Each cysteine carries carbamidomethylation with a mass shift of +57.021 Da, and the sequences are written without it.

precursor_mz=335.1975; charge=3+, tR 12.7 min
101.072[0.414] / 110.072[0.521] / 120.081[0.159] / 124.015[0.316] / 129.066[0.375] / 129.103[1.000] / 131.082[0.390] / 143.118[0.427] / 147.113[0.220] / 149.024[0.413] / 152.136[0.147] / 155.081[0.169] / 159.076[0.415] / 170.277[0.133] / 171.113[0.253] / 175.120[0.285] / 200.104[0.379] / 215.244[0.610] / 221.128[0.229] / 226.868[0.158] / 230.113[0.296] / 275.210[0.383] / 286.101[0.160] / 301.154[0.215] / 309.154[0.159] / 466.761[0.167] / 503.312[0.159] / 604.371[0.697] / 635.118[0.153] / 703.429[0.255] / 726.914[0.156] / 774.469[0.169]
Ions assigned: 129.103 y1-H2O | 131.082 a2 | 147.113 y1 | 159.076 b2 | 200.104 internal-GAA | 230.113 b3 | 275.210 y2 | 301.154 b4 | 503.312 y4 | 604.371 y5 | 703.429 y6 | 774.469 y7
First choice: TGAAVTDIKK, 0.99
PTMs: none; Chemical formula: C43H78N12O15; Calculated monoisotopic mass: 1002.5710 Da; Explained intensity: 46%; Bonds covered: 7 of 9; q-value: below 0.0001; Measured neutral mass: 1002.571 Da; Residues the ladder does not order: T1-G2, D7-I8

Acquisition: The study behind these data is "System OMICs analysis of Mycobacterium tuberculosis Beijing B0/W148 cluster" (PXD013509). Derived from Mycobacterium tuberculosis. The sample: material: cells; medium: Middlebrook 7H9 with OADC; extract: whole-cell lysate, in-gel trypsin digest. Protease used: trypsin. MS instrument: Q Exactive.